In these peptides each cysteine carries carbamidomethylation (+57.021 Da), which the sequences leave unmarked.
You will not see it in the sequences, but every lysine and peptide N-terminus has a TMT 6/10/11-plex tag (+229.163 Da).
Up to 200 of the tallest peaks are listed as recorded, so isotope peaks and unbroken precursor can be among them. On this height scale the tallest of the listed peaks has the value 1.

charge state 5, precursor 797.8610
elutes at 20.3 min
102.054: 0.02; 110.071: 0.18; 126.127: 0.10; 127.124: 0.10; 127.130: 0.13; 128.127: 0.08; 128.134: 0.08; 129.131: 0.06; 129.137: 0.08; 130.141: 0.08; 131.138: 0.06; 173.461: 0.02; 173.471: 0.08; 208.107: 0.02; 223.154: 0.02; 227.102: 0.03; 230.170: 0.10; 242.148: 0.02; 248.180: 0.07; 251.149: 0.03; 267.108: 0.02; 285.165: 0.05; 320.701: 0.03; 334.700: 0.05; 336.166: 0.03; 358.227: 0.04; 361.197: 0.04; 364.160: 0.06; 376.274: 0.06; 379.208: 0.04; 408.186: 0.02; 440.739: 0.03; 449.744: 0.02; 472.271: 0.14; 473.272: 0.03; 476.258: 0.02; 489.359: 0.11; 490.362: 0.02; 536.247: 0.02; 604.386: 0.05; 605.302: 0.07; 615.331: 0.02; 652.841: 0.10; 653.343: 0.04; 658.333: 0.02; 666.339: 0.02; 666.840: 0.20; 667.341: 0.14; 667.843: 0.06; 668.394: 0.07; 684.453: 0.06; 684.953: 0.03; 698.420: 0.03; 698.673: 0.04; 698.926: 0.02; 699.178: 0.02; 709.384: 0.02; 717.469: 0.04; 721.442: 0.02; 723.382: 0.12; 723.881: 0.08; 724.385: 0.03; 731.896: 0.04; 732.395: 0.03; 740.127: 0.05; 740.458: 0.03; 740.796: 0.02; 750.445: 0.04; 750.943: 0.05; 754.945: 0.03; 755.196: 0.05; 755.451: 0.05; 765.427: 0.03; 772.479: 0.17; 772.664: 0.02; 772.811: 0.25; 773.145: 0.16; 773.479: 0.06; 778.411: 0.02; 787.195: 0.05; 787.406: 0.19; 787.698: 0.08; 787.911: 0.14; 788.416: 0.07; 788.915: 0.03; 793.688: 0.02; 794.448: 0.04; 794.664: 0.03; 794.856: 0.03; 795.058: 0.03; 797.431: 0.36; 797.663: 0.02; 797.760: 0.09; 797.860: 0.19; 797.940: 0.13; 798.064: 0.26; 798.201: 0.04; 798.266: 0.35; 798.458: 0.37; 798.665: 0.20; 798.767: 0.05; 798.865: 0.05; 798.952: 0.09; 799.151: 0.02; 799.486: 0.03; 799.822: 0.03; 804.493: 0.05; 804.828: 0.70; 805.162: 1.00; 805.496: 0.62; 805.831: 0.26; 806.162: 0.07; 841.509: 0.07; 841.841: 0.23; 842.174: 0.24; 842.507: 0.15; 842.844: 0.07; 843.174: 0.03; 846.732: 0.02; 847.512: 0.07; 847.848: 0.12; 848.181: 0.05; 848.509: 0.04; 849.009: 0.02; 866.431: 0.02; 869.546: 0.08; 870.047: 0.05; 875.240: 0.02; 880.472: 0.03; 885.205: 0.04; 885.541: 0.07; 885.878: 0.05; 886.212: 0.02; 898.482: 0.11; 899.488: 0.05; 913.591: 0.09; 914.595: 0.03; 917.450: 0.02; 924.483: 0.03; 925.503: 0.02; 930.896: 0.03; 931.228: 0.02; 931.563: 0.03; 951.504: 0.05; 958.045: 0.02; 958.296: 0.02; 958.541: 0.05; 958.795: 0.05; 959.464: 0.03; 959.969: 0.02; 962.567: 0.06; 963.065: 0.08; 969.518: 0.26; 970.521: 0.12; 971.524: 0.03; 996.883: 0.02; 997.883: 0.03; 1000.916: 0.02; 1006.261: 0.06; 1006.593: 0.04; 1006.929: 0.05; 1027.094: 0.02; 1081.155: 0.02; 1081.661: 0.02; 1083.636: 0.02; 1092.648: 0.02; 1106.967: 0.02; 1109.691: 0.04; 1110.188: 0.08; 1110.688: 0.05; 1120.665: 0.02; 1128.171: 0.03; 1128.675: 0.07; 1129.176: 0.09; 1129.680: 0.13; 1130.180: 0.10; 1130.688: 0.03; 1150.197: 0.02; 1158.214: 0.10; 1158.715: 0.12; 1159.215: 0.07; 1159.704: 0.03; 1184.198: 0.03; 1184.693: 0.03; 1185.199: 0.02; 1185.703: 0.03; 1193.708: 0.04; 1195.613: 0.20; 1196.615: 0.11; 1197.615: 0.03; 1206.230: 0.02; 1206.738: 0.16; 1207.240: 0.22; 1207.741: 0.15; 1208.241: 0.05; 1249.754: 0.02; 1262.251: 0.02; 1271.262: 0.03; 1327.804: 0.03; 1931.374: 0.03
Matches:
- QNPVETAPEHLQPPPVQRPTTAPKPVIDLK: 99%
Calculated monoisotopic mass: 3984.2769 Da | Precursor mass error: -2.1 ppm | Explained intensity: 67% | Backbone bonds with an ion: 18 of 29
Identified fragments: 376.274: y1; 489.359: y2; 604.386: y3; 717.469: y4; 913.591: y6; 684.453: y8++; 869.546: y12++; 1109.691: y16++; 740.127: y16+++; 1158.214: y17++; 772.479: y17+++; 1206.738: y18++; 804.828: y18+++; 847.512: y19+++; 885.205: y20+++; 930.896: y21+++; 1006.261: y23+++; 358.227: b1; 472.271: b2; 668.394: b4; 898.482: b6; 969.518: b7; 1195.613: b9; 666.840: b10++; 723.382: b11++; 787.406: b12++; 1262.251: y19-NH3++; 880.472: b6-H2O; 951.504: b7-H2O; 658.333: b10-NH3++; 778.411: b12-H2O++; 924.483: b15-NH3++; 794.448: parent-NH3^5; 797.860: parent^5; 223.154: int HL-CO; 227.102: int PE; 242.148: int LQ; 251.149: int HL; 267.108: int EH; 285.165: int QR; 364.160: int PEH; 379.208: int HLQ; 476.258: int HLQP; 605.302: int PEHLQ; 102.054: Imm-E; 110.071: Imm-H; 230.170: intact tag; 126.127: reporter; 127.124: reporter; 127.130: reporter; 128.127: reporter; 128.134: reporter; 129.131: reporter; 129.137: reporter; 130.141: reporter; 131.138: reporter; 473.272: b2 isotope; 490.362: y2 isotope; 667.341: b10++ isotope; 667.843: b10++ 2nd isotope; 684.953: y8++ isotope; 723.881: b11++ isotope; 724.385: b11++ 2nd isotope; 740.458: y16+++ isotope; 740.796: y16+++ 2nd isotope; 772.811: y17+++ isotope; 773.145: y17+++ 2nd isotope; 773.479: y17+++ 3rd isotope; 787.911: b12++ isotope; 788.416: b12++ 2nd isotope; 788.915: b12++ 3rd isotope; 798.064: parent^5 isotope; 798.266: parent^5 2nd isotope; 805.162: y18+++ isotope; 805.496: y18+++ 2nd isotope; 805.831: y18+++ 3rd isotope; 847.848: y19+++ isotope; 848.181: y19+++ 2nd isotope; 848.509: y19+++ 3rd isotope; 870.047: y12++ isotope; 885.541: y20+++ isotope; 885.878: y20+++ 2nd isotope; 886.212: y20+++ 3rd isotope; 899.488: b6 isotope; 914.595: y6 isotope; 931.228: y21+++ isotope; 931.563: y21+++ 2nd isotope; 970.521: b7 isotope; 971.524: b7 2nd isotope; 1006.593: y23+++ isotope; 1006.929: y23+++ 2nd isotope; 1110.188: y16++ isotope; 1110.688: y16++ 2nd isotope; 1158.715: y17++ isotope; 1159.215: y17++ 2nd isotope; 1196.615: b9 isotope; 1197.615: b9 2nd isotope; 1207.240: y18++ isotope; 1207.741: y18++ 2nd isotope; 1208.241: y18++ 3rd isotope

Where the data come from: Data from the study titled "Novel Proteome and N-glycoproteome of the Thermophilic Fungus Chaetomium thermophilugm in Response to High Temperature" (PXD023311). Species of origin: Thermochaetoides thermophila. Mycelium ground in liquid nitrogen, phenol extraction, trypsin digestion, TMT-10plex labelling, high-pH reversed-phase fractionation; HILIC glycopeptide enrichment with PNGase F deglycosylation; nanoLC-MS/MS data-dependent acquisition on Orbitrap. Enzyme used for proteolysis: trypsin. The measurements used Q Exactive Plus as the mass spectrometer and HCD for fragmentation.